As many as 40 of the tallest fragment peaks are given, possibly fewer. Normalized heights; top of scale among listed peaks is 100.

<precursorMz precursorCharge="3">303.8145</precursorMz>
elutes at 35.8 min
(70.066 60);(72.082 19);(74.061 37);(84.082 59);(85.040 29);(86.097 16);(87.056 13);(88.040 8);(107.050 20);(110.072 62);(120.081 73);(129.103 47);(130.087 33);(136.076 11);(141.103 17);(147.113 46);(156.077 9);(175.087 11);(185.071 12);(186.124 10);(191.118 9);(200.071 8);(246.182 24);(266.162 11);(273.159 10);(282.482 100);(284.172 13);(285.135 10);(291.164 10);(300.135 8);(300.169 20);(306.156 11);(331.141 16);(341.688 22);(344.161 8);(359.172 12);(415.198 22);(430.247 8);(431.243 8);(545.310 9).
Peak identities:
282.482	precursor-64(3+)
120.081	immonium F
110.072	immonium H
70.066	immonium P
84.082	immonium K-17
129.103	y1-18
147.113	y1
74.061	y1(2+)
130.087	y1-17
415.198	b4-64
300.169	y5(2+)
284.172	y2
136.076	immonium Y
266.162	y2-18
431.243	y3
344.161	b3-64
Interpretation: M[Oxidation]YPAFHK (prob. 99%)
Formula: C43H60N10O10S
Backbone bonds with an ion: 4 of 6
From protein: L-gulonolactone oxidase (Gulo, P58710)
Organism: Mus musculus
Observed mass: 908.422 Da

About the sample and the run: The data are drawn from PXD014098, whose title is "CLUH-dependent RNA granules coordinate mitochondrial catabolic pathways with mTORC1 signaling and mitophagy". The sample under study is from Mus musculus. The sample: material: primary hepatocytes; genotype: liver-specific Cluh knockout. Digestion: trypsin. Spectra were acquired by HCD fragmentation; the instrument was Q Exactive.